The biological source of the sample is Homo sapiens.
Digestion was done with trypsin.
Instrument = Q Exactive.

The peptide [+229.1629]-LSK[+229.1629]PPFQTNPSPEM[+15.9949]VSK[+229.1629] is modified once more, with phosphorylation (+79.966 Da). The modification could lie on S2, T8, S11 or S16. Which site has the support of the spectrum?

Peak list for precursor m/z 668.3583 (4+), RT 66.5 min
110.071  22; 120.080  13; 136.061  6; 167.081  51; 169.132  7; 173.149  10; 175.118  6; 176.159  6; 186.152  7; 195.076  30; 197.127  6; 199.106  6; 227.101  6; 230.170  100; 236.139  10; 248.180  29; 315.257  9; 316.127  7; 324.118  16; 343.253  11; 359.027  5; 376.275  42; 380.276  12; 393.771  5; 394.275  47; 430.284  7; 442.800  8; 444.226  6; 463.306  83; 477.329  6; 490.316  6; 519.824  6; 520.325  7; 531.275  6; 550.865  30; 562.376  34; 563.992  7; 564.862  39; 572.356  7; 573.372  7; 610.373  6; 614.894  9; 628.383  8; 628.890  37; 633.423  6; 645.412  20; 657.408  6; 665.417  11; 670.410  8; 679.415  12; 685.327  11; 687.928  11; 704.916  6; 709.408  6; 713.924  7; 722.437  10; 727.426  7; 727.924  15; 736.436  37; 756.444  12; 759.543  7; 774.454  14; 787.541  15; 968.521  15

S11 carries the modification: [+229.1629]-LSK[+229.1629]PPFQTNPS[+79.9663]PEM[+15.9949]VSK[+229.1629]. Putting the modification on S11 matches b_8(2+) at 679.415 and b_9(2+) at 736.436; putting it on T8 does not. y_2 at 463.306, y_3 at 562.376 and y_4 at 709.408 can be matched with the modification on S11, but not with it on S16. The modification must be on S11, not on S2, to fit b_3(2+) at 394.275, b_6(2+) at 564.862 and b_7(2+) at 628.890.

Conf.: 95%
Labelled peaks:
ion	m/z
imm F	120.08
internal PE-CO	199.11
internal PE	227.10
tag ion	230.17
a_1	315.26
b_1	343.25
y_1	376.28
b_3(2+)	394.28
b_2	430.28
b_4(2+)	442.80
y_2	463.31
y_3	562.38
b_6(2+)	564.86
b_7(2+)	628.89
y_4-CH4SO	645.41
b_8-H2O(2+)	670.41
b_8(2+)	679.42
internal PPFQTN	685.33
y_4	709.41
b_9-H2O(2+)	727.43
b_9-NH3(2+)	727.92
b_9(2+)	736.44
a_3	759.54
y_5-CH4SO	774.45
b_3	787.54